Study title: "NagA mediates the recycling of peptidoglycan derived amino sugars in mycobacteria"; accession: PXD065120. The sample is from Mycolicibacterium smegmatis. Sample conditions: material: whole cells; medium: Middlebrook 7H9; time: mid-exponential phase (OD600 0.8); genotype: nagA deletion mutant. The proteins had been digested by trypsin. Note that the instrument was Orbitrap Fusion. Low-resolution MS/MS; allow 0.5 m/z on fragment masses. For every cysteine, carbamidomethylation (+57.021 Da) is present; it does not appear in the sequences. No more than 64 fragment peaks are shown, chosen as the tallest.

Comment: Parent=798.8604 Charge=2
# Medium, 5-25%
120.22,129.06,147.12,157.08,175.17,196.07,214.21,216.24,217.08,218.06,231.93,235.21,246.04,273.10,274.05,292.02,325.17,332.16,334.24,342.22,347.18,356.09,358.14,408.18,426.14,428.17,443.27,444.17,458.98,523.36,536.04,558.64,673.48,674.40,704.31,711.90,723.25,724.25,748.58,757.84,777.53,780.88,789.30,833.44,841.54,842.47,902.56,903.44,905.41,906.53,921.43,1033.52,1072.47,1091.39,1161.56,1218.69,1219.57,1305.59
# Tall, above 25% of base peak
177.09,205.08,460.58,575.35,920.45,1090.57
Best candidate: GFSSGAGISEEDQNAK
Confidence in the match: firm
Other contenders: none
Formula: C65H101N19O28 | Calculated monoisotopic mass: 1595.7063 Da | Error: -0.1 ppm | Matched intensity: 55% | Bonds covered: 12 of 15 | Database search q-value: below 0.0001 | From protein: Enoyl-CoA hydratase PaaB (MSMEG_5185, A0R2P3) | Protein positions: 75-90
Fragment assignments: 147.12 y1 | 332.16 y3 | 575.35 y5 | 704.31 y6 | 833.44 y7 | 920.45 y8 | 1033.52 y9 | 1090.57 y10 | 1161.56 y11 | 1218.69 y12 | 1305.59 y13 | 205.08 b2 | 129.06 y1-H2O | 443.27 y4-NH3 | 902.56 y8-H2O | 903.44 y8-NH3 | 1072.47 y10-H2O | 177.09 a2 | 408.18 a5 | 120.22 immonium F | 444.17 y4-NH3 isotope | 921.43 y8 isotope | 1091.39 y10 isotope | 1219.57 y12 isotope